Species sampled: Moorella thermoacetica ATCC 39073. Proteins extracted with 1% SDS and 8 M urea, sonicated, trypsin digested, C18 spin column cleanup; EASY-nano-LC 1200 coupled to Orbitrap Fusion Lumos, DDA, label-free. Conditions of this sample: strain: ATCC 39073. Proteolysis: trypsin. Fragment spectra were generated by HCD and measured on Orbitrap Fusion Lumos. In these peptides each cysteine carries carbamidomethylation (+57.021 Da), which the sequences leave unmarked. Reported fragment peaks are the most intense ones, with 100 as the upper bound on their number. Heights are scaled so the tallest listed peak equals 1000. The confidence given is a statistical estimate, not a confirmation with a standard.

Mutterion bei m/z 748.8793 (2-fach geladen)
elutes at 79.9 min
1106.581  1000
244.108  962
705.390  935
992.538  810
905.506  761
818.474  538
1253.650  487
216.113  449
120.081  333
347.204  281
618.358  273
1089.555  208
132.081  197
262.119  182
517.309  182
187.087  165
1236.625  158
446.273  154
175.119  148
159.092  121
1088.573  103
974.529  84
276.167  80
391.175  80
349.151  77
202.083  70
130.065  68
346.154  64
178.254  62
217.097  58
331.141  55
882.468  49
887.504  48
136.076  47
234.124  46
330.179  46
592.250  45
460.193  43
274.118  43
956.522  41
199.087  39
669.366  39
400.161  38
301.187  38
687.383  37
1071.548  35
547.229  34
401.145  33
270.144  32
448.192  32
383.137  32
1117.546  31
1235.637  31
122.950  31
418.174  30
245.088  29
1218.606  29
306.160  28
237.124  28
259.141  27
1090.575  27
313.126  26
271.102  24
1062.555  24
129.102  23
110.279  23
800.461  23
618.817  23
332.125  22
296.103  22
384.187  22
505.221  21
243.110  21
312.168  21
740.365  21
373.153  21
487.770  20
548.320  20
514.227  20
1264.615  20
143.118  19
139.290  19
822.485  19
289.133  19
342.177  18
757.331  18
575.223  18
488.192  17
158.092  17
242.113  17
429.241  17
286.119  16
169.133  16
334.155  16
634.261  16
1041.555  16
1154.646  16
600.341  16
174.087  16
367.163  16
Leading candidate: GWFNSSLSTAVATR [99%]
Molecular formula: C66H101N19O21; Theoretical neutral mass: 1495.7419 Da; Share of listed intensity explained: 82%; Precursor neutral mass: 1495.744 Da
Fragment ions: 120.08 = F immonium; 158.09 = y1-NH3; 159.09 = W immonium; 174.09 = internal NS-CO; 175.12 = y1; 202.08 = internal NS; 216.11 = a2; 234.12 = internal FN-CO; 244.11 = b2; 259.14 = y2-NH3; 262.12 = internal FN; 276.17 = y2; 306.16 = internal WF-CO; 330.18 = y3-NH3; 331.14 = internal FNS-H2O; 334.16 = internal WF; 347.20 = y3; 349.15 = internal FNS; 391.18 = b3; 446.27 = y4; 487.77 = y10-H2O²⁺; 488.19 = b4-NH3; 505.22 = b4; 517.31 = y5; 575.22 = b5-NH3; 592.25 = b5; 600.34 = y6-H2O; 618.36 = y6; 618.82 = y12-NH3²⁺; 687.38 = y7-H2O; 705.39 = y7; 740.37 = precursor-NH3²⁺; 800.46 = y8-H2O; 818.47 = y8; 905.51 = y9; 974.53 = y10-H2O; 992.54 = y10; 1088.57 = y11-H2O; 1089.56 = y11-NH3; 1106.58 = y11; 1235.64 = y12-H2O; 1236.63 = y12-NH3; 1253.65 = y12